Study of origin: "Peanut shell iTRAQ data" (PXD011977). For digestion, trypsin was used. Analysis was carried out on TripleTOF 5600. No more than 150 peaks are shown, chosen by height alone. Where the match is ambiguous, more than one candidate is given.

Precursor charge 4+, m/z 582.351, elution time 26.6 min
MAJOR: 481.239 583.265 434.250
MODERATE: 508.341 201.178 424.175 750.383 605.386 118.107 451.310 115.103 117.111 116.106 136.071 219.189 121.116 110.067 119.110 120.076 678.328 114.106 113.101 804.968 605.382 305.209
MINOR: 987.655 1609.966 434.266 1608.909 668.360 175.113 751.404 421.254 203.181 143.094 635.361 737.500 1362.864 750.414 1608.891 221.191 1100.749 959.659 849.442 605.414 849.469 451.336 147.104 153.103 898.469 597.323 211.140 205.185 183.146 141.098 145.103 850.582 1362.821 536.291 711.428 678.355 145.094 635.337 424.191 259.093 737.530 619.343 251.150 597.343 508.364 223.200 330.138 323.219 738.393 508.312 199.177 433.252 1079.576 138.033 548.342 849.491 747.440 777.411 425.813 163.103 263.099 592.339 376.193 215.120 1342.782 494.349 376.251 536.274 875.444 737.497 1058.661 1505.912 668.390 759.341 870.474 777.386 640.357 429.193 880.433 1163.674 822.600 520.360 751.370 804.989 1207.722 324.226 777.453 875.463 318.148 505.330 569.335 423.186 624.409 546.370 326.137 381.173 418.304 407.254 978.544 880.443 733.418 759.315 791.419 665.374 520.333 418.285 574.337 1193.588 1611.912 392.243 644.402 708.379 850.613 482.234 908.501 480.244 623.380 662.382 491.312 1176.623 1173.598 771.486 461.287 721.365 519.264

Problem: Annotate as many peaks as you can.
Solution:
451.310 → y1 +K(+304.21)
508.341 → y2 +G
605.386 → y3 +P
1079.576 → y7
737.500 → b1 +(+304.21)-K(+304.21)
850.582 → b2 +I
987.655 → b3 +H
1100.749 → b4 +L
624.409 → b5^2 +F
1362.821 → b6 +D
747.440 → b7^2 +M
1608.909 → b8 +D
804.968 → b8^2
491.312 → y2-17
822.600 → a2
959.659 → a3
114.106 → tag reporter
115.103 → tag reporter
116.106 → tag reporter
117.111 → tag reporter
118.107 → tag reporter
119.110 → tag reporter
121.116 → tag reporter

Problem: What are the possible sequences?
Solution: (+304.21)-K(+304.21)IHLFDMDIPGK(+304.21) [99%]

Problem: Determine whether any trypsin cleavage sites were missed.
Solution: Yes; the enzyme missed 1, after K1.

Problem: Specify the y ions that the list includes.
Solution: y1, y2, y3 and y7.

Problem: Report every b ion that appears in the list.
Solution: b1, b2, b3, b4, b5, b6, b7 and b8.

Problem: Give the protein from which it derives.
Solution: CN hydrolase domain-containing protein (Ahy_B10g105925, A0A444X977), residues 216 to 227 (not unique: other genes encoding it, 1).